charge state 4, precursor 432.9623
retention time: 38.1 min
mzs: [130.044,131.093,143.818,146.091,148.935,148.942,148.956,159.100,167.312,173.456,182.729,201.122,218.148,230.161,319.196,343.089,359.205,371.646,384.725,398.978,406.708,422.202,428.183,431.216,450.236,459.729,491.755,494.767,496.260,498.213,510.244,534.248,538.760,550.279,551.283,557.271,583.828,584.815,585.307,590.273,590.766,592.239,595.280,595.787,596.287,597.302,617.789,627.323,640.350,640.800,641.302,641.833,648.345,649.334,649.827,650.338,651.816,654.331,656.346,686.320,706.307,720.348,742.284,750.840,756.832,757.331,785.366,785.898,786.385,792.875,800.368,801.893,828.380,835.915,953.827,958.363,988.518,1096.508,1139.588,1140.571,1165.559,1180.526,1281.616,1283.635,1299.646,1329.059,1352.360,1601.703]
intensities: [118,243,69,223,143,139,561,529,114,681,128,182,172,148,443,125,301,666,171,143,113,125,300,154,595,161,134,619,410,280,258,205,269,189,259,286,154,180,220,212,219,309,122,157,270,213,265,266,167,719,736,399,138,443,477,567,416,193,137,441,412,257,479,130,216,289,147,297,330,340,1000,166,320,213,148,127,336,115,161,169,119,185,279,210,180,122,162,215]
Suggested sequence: QSPM[Oxidation]DRLGTGGTHEVK
Estimated confidence: 0.99
PTMs: oxidation on M4; Chemical formula: C70H117N23O26S; Monoisotopic mass: 1727.8261 Da; Error: -3.5 ppm; Share of listed intensity explained: 23%; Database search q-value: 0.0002; From protein: Microtubule-associated serine/threonine-protein kinase 3 (Mast3, Q3U214); Residues the ladder does not order: S2-M4
Peaks accounted for:
* 131.093 = z_1
* 146.091 = c_1
* 230.161 = z_2
* 359.205 = z_3
* 406.708 = z_8(2+)
* 431.216 = c_7(2+)
* 459.729 = c_8(2+)
* 491.755 = z_10(2+)
* 496.260 = z_4
* 510.244 = c_9(2+)
* 538.760 = c_10(2+)
* 592.239 = c_5
* 597.302 = z_5
* 617.789 = c_12(2+)
* 627.323 = z_12(2+)
* 654.331 = z_6
* 686.320 = c_13(2+)
* 750.840 = c_14(2+)
* 792.875 = z_15(2+)
* 800.368 = c_15(2+)

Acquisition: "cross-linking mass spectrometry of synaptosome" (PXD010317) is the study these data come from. In terms of species, the sample is from Mus musculus. Experimental condition: run type: fraction series; strain: C57BL/6; material: hippocampus; extract: synaptosome fraction; treatment: DSSO cross-linking; fraction: SCX fraction 19. For digestion, trypsin was used. Mass spectrometer: LTQ Orbitrap Elite. Fragmentation method: ETD.